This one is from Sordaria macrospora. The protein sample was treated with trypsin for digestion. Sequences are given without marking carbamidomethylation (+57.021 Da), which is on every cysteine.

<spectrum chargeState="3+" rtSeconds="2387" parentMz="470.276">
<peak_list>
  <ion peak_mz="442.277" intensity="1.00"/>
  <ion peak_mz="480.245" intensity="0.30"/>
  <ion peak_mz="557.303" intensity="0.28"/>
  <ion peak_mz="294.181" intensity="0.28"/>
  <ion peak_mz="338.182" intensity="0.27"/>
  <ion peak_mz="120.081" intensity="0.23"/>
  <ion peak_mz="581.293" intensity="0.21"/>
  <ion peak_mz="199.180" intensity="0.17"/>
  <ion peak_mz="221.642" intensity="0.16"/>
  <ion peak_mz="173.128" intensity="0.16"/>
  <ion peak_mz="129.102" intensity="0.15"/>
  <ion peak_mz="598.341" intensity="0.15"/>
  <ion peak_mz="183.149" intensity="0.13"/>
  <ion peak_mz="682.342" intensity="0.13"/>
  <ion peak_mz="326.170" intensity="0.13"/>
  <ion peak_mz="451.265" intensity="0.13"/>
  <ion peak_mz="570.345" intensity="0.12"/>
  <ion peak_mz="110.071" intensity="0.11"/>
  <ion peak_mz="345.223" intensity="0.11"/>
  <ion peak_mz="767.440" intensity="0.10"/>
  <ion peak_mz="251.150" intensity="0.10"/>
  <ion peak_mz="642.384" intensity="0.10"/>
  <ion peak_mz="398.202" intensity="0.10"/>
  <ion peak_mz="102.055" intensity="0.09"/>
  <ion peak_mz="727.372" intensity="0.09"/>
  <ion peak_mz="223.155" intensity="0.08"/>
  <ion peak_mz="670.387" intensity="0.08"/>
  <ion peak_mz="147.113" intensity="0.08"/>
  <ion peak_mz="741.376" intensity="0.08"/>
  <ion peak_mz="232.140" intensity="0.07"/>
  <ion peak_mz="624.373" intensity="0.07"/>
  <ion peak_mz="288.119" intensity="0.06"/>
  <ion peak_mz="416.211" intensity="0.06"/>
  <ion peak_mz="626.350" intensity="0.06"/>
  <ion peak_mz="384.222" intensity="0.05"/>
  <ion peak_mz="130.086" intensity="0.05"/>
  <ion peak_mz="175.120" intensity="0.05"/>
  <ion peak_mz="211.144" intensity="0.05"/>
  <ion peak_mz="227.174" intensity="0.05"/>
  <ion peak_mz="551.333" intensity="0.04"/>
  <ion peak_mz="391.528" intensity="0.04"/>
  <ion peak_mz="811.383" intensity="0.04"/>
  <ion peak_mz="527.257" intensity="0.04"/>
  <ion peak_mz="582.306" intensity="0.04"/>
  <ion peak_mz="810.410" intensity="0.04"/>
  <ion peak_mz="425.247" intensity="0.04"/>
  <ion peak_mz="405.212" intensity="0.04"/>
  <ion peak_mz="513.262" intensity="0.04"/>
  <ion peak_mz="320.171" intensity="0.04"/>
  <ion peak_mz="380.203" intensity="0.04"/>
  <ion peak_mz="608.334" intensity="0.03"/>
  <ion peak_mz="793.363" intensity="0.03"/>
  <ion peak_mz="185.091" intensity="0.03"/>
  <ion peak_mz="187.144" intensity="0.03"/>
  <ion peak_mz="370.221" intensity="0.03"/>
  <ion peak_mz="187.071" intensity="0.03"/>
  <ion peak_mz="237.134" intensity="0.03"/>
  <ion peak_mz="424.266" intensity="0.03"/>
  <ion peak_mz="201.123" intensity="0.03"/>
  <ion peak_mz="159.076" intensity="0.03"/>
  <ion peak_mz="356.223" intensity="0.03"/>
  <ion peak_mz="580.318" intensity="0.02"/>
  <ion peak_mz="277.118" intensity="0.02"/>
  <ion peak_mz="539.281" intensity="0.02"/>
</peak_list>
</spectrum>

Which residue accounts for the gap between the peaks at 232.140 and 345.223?
The spacing of 113.083 matches leucine or isoleucine (L/I), whose residue mass is 113.084.

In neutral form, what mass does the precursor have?
The m/z less the proton mass (1.00728), all multiplied by 3, is 1407.806 Da.

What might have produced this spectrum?
IIKDATPLDPIGR
Conf.: 0.99
Not ruled out: nothing close

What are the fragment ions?
175.12 y1; 232.14 y2; 345.22 y3; 442.28 y4; 221.64 y4^2; 557.30 y5; 670.39 y6; 767.44 y7; 384.22 y7^2; 227.17 b2; 642.38 b6; 370.22 b7^2; 424.27 y4-H2O; 425.25 y4-NH3; 624.37 b6-H2O; 199.18 a2; 288.12 int DAT; 326.17 int PLD; 416.21 int KDAT

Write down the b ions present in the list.
b2, b6 and b7.

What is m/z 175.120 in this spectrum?
The m/z 175.120 peak is y1, meaning the last residue (R), charge 1+.

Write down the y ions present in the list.
y1, y2, y3, y4, y5, y6 and y7.

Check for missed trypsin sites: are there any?
The enzyme failed to cut after K3, giving a count of 1.